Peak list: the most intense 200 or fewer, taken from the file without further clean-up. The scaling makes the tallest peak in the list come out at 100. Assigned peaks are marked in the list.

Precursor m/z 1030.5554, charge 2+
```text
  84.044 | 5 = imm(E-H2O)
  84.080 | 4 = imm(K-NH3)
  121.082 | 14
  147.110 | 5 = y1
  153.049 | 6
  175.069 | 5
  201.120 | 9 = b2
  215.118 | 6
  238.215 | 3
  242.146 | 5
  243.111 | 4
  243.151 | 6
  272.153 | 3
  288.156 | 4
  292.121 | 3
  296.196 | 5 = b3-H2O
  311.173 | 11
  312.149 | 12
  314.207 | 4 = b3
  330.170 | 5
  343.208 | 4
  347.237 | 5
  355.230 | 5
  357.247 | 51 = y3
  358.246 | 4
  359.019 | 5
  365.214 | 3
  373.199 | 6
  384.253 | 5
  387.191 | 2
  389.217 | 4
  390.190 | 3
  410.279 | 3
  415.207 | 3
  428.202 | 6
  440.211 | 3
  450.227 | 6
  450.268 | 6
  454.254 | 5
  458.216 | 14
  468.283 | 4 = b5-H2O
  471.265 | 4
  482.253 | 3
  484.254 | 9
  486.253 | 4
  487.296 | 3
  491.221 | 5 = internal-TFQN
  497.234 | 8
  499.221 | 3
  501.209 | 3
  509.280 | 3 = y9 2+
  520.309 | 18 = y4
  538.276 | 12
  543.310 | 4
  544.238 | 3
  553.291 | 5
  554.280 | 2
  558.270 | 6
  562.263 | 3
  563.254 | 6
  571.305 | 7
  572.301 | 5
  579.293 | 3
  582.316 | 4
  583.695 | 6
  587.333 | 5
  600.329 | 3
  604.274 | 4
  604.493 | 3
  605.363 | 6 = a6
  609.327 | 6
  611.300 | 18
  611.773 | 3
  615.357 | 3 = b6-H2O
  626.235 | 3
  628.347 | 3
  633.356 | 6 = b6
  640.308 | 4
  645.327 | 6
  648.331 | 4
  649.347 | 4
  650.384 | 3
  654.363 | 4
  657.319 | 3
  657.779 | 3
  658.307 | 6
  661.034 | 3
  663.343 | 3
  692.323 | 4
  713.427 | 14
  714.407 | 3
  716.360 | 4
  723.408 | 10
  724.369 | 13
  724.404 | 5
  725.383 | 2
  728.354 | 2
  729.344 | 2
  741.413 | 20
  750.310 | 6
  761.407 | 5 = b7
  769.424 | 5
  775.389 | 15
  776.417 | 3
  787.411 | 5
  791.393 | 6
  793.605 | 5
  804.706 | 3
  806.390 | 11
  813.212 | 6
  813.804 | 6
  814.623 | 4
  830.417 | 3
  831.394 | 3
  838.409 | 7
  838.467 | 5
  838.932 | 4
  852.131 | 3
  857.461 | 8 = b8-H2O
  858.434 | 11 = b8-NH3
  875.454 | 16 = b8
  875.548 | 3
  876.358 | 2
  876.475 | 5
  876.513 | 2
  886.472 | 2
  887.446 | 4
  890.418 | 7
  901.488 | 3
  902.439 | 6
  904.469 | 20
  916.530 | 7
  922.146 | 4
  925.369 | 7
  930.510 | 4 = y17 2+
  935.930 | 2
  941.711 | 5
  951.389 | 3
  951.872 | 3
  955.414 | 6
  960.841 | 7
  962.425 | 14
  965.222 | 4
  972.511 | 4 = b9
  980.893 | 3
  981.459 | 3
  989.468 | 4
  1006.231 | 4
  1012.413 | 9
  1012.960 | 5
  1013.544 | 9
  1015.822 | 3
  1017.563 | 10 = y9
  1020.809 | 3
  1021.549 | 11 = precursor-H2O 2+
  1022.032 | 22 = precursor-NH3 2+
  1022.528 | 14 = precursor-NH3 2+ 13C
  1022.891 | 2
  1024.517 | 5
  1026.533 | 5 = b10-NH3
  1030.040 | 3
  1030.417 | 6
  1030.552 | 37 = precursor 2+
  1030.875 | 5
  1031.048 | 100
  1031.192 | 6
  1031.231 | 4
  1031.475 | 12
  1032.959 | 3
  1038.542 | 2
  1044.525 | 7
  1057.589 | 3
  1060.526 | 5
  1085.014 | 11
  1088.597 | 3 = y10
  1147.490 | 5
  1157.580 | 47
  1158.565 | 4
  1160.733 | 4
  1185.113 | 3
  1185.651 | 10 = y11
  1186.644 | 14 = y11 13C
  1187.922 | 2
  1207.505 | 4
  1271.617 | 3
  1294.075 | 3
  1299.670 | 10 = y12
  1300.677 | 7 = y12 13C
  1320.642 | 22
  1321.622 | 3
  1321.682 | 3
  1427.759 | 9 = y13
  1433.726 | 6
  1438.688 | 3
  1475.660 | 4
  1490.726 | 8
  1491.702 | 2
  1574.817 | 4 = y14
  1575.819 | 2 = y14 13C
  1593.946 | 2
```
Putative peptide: LSIATFQNPAPEATVYPLK (confidence 90%)
PTMs: none; Elemental formula: C96H150N22O28; Calculated monoisotopic mass: 2059.0990 Da; Mass error: -1.3 ppm; Matched intensity: 25%; Bonds covered: 11 of 18; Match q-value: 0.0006
Apparently also in the isolation window: QISELGIYPAVDPLDSTSR [z=2] - 242.146 b2, 450.227 y4, 571.305 b5, 741.413 b7, 775.389 y7, 890.418 y8, 904.469 b8, 1060.526 y10

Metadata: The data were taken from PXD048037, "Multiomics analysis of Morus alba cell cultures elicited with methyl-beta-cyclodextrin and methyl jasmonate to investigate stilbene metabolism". This one is from Morus alba. Sample conditions: material: suspension culture cells; extract: total protein, phenol extraction, tryptic digest. Digestion was done with trypsin. How were the spectra acquired? On 6550 iFunnel Q-TOF LC/MS, using CID.